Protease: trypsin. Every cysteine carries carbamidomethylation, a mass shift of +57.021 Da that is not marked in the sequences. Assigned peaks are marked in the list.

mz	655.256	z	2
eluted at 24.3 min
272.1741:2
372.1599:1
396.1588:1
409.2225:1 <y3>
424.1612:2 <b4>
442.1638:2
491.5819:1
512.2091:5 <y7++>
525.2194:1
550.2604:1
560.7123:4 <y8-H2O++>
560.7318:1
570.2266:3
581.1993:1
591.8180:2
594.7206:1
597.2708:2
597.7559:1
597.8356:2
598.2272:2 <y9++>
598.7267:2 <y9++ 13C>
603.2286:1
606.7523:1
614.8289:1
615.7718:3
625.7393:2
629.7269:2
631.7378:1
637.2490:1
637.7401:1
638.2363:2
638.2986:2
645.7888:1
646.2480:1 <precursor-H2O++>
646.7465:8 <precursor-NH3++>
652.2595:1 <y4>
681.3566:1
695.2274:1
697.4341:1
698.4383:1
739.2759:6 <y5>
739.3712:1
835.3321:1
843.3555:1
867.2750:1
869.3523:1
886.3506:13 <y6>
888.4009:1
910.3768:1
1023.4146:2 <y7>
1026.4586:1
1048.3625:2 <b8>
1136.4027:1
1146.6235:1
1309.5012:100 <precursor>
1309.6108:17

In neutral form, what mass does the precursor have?
The m/z less the proton mass (1.00728), all multiplied by 2, is 1308.497 Da.

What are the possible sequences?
{"NGDHFSY(ph)FSR": "99%"}